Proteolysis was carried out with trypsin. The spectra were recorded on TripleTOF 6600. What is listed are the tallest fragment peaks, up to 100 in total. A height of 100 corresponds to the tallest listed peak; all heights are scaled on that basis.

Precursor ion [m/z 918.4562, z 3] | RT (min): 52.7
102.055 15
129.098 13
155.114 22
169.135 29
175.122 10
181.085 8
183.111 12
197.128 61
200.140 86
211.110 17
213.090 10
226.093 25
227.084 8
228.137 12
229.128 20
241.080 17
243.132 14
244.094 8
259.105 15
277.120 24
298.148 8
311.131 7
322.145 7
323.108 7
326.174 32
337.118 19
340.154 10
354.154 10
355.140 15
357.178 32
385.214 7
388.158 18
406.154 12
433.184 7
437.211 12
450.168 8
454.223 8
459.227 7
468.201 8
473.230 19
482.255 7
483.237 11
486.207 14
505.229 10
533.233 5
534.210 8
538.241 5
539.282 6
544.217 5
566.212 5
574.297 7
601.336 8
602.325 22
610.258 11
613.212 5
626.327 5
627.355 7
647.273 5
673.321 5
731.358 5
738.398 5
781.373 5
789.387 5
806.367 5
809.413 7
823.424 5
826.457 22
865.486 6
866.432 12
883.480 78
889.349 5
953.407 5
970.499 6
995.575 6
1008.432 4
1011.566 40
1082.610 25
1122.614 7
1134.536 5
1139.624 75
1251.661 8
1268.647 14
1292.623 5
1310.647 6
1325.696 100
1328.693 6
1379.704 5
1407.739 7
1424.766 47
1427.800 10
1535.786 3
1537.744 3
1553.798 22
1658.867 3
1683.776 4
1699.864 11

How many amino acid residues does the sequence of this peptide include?
The peptide has 25 residues.

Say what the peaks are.
y_1 +R (175.122), y_5 (601.336), y_7 +PQ (826.457), y_8 +G (883.480), y_9 +K (1011.566), y_10 +A (1082.610), y_11 +G (1139.624), y_12 +E (1268.647), y_13 +G (1325.696), y_14 +V (1424.766), y_15 +E (1553.798), b_2 +NL (228.137), b_3 +E (357.178), y_3-NH3 (385.214), y_7-NH3 (809.413), y_8-NH3 (866.432), y_11-NH3 (1122.614), y_12-NH3 (1251.661), y_12-NH3^2+ (626.327), y_14-NH3 (1407.739), y_15-H2O (1535.786), b_2-NH3 (211.110), b_3-NH3 (340.154), b_4-H2O (468.201), a_2 (200.140), int PV-CO (169.135), int PV (197.128), int EN (244.094), int EF (277.120), int PVE (326.174), int VEFE (505.229), imm. E (102.055)

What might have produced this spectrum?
{"NLEENQPVEFEVGEGAKGPQAQQVR": 0.99}

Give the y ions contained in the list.
y1, y5, y7, y8, y9, y10, y11, y12, y13, y14 and y15.

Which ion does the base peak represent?
The identity of the m/z 1325.696 peak is y_13: the last 13 residues (GEGAKGPQAQQVR), charge 1+.

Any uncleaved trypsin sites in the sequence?
Missed sites: 1, after K17.